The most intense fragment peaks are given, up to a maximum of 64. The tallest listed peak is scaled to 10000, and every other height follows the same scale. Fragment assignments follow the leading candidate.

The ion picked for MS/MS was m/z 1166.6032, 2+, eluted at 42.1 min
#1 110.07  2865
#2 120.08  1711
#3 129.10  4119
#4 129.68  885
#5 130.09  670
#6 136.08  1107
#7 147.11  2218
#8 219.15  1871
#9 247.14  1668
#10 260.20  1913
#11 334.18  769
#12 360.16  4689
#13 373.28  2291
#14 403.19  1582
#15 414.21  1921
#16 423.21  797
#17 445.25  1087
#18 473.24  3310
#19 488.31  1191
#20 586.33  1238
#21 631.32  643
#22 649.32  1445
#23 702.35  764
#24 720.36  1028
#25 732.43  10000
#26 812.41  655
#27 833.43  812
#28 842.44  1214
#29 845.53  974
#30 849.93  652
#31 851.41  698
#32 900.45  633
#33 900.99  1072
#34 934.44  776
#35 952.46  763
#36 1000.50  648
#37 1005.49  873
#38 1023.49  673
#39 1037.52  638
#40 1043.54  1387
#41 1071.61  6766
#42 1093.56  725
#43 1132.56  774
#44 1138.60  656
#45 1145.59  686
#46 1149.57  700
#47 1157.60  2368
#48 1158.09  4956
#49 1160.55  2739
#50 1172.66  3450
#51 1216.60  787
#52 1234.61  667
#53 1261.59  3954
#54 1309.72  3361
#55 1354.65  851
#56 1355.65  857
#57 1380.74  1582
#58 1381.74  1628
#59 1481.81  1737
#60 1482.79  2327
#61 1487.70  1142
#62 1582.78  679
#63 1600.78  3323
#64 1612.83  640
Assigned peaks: y1 +K 147.11, y2 +I 260.20, y3 +L 373.28, y4 +D 488.31, y6 +PF 732.43, y7 +I 845.53, y9 +PE 1071.61, y10 +T 1172.66, y11 +H 1309.72, y12 +A 1380.74, y13 +T 1481.81, y14 +M 1612.83, y15++ +A 842.44, y19++ 1043.54, b2 +FV 247.14, b3 +S 334.18, b6 +SLD 649.32, b7 +A 720.36, b8 +M 851.41, b9 +T 952.46, b10 +A 1023.49, b11 +H 1160.55, b12 +T 1261.59, b14 +PE 1487.70, b15 +I 1600.78, b20++ 1093.56, y1-H2O 129.10, y1-NH3 130.09, y15-H2O++ 833.43, b4-H2O 403.19, b6-H2O 631.32, b7-H2O 702.35, b9-H2O 934.44, b10-H2O 1005.49, b15-H2O 1582.78, a2 219.15, p-H2O++ 1157.60, p-NH3++ 1158.09, int(PFD) 360.16, int(IPFD) 473.24, int(PFDLI) 586.33, immonium H 110.07, immonium F 120.08, y12 isotope 1381.74
Candidates, best first: {"FVSSLDAMTAHTPEIPFDLIK": "99%"}
PTMs: none
Formula: C107H166N24O32S
Mass error: +4.2 ppm
Intensity explained: 84%
Bond coverage: 15 of 20
Taxon: Methanococcus maripaludis
Precursor neutral mass: 2331.192 Da

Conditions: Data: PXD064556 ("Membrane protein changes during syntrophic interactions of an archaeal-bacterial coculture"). Organisms in this study: Nitratidesulfovibrio vulgaris str. Hildenborough and Methanococcus maripaludis S2. Recorded for this sample: treatment: monoculture; material: whole cells; medium: CCMA medium, anaerobic, 37 °C; time: stationary phase. The proteins underwent trypsin digestion. Setup: Orbitrap Exploris 480, HCD.